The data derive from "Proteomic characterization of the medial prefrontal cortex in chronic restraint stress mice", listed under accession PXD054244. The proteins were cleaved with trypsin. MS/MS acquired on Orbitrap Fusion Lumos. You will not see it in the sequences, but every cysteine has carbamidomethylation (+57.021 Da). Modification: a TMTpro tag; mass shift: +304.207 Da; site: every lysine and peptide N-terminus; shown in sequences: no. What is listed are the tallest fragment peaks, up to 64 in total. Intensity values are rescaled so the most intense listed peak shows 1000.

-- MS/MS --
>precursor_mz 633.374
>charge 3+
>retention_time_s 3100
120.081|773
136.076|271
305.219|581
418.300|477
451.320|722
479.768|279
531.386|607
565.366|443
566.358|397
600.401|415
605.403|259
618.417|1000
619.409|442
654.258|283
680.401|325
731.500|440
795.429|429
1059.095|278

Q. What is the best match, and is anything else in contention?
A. LISLTSALDDNK
Posterior probability: 0.99

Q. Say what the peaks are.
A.
418.300 b1
451.320 y1
531.386 b2
565.366 y2
600.401 b3-H2O
618.417 b3
680.401 y3
731.500 b4
795.429 y4

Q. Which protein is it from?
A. Mitochondrial proton/calcium exchanger protein (Letm1, Q9Z2I0), residues 667 to 678.